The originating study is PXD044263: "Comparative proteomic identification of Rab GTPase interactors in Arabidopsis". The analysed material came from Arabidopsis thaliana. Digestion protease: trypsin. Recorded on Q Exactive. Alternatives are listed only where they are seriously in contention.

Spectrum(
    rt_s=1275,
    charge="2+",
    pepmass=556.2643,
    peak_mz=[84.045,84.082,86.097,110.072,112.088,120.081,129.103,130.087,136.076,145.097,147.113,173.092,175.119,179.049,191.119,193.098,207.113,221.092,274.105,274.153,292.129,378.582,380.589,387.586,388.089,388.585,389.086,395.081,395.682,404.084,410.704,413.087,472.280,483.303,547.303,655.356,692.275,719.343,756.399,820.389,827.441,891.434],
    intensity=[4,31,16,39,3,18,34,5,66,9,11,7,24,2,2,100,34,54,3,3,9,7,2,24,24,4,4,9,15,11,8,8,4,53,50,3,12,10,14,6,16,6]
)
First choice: GYATGDPM[+15.9949]KR (0.99)
Mods: oxidation on M8 | Matched intensity: 62% | Bonds covered: 5 of 9 | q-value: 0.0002 | Observed mass: 1110.514 Da | Stretches of unproven order: G1-Y2, G5-D6, P7-K9
Peak assignments: a2+ 193.098 | immonium Y 136.076 | b2+ 221.092 | y4-CH4SO+ 483.303 | y4+ 547.303 | immonium K-NH3 84.082 | y1+ 175.119 | y8-CH4SO+ 827.441 | y7-CH4SO+ 756.399 | y6+ 719.343 | b3+ 292.129 | int(AT-CO) 145.097 | y7++ 410.704 | int(AT) 173.092 | y7+ 820.389 | y8+ 891.434 | immonium R-NH3 112.088 | y6-CH4SO+ 655.356 | int(TGD) 274.105